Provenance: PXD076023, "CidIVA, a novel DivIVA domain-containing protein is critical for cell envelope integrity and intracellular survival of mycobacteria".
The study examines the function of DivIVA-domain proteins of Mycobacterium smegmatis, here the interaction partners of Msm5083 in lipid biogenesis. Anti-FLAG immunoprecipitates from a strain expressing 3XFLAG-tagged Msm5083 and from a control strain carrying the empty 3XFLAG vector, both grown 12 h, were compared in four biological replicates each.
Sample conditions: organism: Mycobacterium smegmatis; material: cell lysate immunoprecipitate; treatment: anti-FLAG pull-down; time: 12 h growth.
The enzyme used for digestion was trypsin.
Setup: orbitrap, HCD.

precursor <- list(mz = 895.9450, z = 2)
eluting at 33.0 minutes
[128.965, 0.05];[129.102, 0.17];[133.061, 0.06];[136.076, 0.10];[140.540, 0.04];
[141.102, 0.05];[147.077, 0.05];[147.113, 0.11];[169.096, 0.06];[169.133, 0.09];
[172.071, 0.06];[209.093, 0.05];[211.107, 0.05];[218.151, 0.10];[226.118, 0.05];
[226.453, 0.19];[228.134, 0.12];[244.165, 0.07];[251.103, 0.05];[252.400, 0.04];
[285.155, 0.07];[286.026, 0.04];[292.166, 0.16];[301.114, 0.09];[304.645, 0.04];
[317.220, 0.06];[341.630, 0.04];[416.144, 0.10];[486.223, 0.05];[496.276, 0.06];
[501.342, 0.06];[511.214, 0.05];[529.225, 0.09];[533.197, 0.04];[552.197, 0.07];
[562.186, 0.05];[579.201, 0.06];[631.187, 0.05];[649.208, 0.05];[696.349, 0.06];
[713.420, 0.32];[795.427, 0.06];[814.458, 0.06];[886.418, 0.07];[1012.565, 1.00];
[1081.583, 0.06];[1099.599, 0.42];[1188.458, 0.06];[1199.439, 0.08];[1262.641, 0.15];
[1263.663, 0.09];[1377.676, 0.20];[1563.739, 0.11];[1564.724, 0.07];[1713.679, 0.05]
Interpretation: INGEDYSPTTPDALVAK, 99%
Modified residues: none | Formula: C78H123N19O29 | Calculated monoisotopic mass: 1789.8734 Da | Error: +1.1 ppm | Intensity explained: 65% | Backbone bonds with an ion: 12 of 16 | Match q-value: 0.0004 | Precursor neutral mass: 1789.875 Da | Residues the ladder does not order: I1-N2, P8-T9, P11-D12, A13-L14
Fragment annotation:
y1-H2O	129.102
immonium Y	136.076
y1	147.113
int(NG)	172.071
b2-NH3	211.107
y2	218.151
b2	228.134
int(YS)	251.103
b3	285.155
int(NGE)	301.114
y3	317.220
int(NGED)	416.144
int(PDALV)	496.276
y5	501.342
b5-H2O	511.214
b5	529.225
y7	713.420
y8	814.458
y10	1012.565
y11-H2O	1081.583
y11	1099.599
y12	1262.641
y13	1377.676
y15	1563.739